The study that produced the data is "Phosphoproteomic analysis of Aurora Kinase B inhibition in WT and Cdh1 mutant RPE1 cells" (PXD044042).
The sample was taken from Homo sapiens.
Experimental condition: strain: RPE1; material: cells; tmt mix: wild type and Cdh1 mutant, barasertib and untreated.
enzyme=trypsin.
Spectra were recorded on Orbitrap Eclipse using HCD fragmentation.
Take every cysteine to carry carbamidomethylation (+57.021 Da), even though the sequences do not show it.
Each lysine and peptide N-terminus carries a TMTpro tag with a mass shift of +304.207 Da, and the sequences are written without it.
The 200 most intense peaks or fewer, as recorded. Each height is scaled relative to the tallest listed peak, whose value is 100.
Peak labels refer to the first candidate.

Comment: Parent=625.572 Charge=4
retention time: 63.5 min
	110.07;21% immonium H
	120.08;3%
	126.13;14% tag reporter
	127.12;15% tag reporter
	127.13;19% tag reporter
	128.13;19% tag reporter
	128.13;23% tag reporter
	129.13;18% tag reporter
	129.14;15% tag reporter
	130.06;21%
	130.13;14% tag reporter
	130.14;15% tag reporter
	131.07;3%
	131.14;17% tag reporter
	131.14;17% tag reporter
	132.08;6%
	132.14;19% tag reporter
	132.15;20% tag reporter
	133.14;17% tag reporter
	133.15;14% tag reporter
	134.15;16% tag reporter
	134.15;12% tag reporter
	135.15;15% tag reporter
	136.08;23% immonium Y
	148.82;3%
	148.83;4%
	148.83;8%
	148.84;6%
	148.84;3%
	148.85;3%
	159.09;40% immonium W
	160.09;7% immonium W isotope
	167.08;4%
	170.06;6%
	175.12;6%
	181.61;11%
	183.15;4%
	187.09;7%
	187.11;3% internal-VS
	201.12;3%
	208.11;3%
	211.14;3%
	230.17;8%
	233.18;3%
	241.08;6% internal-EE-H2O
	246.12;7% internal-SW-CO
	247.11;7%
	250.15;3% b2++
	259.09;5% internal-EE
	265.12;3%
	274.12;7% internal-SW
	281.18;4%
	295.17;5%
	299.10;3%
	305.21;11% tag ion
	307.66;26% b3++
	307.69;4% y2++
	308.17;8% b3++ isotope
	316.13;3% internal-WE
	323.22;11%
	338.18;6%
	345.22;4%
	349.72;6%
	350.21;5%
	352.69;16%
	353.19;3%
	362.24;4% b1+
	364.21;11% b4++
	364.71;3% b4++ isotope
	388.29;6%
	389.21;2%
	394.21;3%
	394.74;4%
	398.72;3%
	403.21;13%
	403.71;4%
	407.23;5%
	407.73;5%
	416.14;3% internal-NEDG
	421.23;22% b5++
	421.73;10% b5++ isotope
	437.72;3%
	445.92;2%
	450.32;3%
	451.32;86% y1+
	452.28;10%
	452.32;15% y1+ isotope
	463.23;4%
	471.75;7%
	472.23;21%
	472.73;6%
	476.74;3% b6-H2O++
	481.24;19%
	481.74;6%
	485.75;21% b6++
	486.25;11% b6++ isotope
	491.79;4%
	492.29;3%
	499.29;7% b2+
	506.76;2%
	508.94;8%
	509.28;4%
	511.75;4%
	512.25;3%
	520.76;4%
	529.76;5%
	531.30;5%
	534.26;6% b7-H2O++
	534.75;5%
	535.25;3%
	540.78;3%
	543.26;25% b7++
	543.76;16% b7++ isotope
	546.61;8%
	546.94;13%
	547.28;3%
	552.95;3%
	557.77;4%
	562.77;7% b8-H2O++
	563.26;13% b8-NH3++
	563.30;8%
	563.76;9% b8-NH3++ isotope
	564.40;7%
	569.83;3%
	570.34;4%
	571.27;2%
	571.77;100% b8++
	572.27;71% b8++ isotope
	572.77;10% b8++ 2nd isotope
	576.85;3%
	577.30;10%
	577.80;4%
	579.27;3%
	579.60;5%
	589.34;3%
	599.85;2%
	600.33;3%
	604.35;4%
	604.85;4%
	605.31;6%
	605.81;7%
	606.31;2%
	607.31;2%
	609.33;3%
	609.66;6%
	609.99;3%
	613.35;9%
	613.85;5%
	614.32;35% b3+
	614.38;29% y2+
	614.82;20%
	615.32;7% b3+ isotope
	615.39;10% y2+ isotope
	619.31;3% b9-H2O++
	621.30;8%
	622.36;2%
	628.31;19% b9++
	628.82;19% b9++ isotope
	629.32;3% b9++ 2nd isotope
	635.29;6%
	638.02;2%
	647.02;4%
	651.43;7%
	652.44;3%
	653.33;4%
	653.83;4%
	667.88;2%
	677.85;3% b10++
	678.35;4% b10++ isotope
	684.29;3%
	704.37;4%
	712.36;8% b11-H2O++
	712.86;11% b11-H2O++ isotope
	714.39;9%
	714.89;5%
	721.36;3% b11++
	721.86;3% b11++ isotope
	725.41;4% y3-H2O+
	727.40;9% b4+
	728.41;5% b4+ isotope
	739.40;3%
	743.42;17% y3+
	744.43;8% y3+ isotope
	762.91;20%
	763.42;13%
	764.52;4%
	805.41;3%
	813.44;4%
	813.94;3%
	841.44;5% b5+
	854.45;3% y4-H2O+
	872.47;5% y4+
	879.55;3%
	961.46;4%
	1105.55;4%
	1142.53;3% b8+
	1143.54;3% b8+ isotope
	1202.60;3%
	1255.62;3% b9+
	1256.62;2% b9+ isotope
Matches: {"GHDLNEDGLVSWEEYK": 0.99}
Modified residues: only the fixed ones
Calculated mass: 2498.2575 Da
Matched intensity: 64%
Bond coverage: 15 of 15
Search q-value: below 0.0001
Protein: Calumenin (CALU, O43852)
Location: 115-130
Taxon: Homo sapiens
Observed mass: 2498.259 Da